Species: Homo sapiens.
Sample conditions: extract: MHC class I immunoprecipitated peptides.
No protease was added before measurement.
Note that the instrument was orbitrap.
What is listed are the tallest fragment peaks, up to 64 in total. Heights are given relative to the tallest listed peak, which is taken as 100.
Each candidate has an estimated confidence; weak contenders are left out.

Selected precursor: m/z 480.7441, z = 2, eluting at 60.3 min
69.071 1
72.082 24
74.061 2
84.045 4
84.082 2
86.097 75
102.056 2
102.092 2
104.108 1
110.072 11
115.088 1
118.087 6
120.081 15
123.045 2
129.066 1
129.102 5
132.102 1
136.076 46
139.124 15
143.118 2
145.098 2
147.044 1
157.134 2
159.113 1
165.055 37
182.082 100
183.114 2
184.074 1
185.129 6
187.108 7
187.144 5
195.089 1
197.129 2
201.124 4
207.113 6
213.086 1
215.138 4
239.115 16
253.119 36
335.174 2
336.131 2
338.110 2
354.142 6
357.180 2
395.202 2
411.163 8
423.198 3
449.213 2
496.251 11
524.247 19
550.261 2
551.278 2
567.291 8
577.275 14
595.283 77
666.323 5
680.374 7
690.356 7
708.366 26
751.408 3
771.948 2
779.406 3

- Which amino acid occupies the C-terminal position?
  Y (tyrosine).

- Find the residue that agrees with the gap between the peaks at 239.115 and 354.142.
  The distance between the peaks is 115.027, which fits the residue mass of aspartate (D), 115.027.

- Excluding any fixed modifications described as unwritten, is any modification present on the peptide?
  No, none.

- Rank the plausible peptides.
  {"THDGIAIAY": "near certain, 99%"}

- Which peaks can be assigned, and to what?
  182.082: y1
253.119: y2
239.115: b2
354.142: b3
411.163: b4
524.247: b5
595.283: b6
708.366: b7
779.406: b8
336.131: b3-18
577.275: b6-18
690.356: b7-18
74.061: a1
496.251: a5
567.291: a6
680.374: a7
751.408: a8
157.134: int(IA-28)
185.129: int(IA)
357.180: int(DGIA)
423.198: int(HDGI)
86.097: immonium L/I
110.072: immonium H
136.076: immonium Y